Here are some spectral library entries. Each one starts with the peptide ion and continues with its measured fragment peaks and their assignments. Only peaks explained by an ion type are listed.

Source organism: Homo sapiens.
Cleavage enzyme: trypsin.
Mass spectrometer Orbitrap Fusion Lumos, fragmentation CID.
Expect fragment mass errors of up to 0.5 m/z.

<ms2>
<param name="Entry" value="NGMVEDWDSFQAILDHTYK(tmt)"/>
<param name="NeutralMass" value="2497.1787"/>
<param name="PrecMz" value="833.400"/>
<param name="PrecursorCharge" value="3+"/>
<Mz>303.11 402.19 503.48 595.47 733.11 747.52 776.65 815.51 892.46 927.33 984.82 1034.57 1040.46 1049.42</Mz>
<rel_int>12.5 6.4 6.6 4.1 11.3 4.2 22.8 10.3 3.8 26.8 31.4 4.9 17.8 100.0</rel_int>
<label>"b3" "b4" "y6++" "y8++" "y10++" "b13++" "y11++ or y17+++" "b7-NH3" "y5" "y13++" "y14++" "b9" "y15-NH3++ or y15-H2O++" "y15++"</label>
</ms2>
Posterior probability: 99%